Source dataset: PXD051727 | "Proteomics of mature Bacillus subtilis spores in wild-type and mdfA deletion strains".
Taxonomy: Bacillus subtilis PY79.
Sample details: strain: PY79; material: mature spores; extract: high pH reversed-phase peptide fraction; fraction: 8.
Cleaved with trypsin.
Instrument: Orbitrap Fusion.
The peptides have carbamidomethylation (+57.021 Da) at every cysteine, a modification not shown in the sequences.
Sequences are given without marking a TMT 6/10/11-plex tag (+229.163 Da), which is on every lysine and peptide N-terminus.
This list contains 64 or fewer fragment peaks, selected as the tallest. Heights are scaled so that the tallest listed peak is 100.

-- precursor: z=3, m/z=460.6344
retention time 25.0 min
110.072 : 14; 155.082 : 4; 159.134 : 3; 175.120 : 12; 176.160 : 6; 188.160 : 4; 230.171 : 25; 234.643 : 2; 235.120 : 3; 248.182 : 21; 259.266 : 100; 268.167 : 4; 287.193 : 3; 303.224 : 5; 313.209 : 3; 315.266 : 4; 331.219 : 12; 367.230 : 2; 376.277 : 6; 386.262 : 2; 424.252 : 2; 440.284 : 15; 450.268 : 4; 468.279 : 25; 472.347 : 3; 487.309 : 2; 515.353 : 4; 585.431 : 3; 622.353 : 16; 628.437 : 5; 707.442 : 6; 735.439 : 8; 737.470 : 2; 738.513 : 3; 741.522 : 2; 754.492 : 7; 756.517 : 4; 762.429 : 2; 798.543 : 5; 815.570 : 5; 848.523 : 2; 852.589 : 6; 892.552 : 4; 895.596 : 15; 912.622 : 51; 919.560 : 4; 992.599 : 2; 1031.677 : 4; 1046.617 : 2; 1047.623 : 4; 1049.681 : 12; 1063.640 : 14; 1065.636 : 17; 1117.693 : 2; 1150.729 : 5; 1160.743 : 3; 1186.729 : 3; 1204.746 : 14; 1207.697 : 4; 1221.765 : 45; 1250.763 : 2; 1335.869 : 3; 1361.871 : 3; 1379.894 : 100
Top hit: THPGLLKR (0.99)
Calculated monoisotopic mass: 1378.8814 Da; Precursor error: -0.1 ppm; Explained intensity: 52%; Source protein: Transcription termination/antitermination protein NusA (nusA, P32727); Protein positions: 199-206; Taxon: Bacillus subtilis; Observed mass: 1378.881 Da; Stretches of unproven order: none
Peak assignments: imm H (110.07) | y1 (175.12) | intact tag (230.17) | b2++ (234.64) | int. PGL (268.17) | a1 (303.22) | b1 (331.22) | a2 (440.28) | b2-H2O (450.27) | b2 (468.28) | y2-NH3 (515.35) | b4 (622.35) | y3-NH3 (628.44) | a5 (707.44) | b5 (735.44) | int. PGLLK (738.51) | y4-NH3 (741.52) | y5-NH3 (798.54) | y5 (815.57) | b6 (848.52) | y6-NH3 (895.60) | y6 (912.62) | y7 (1049.68) | parent (1379.89)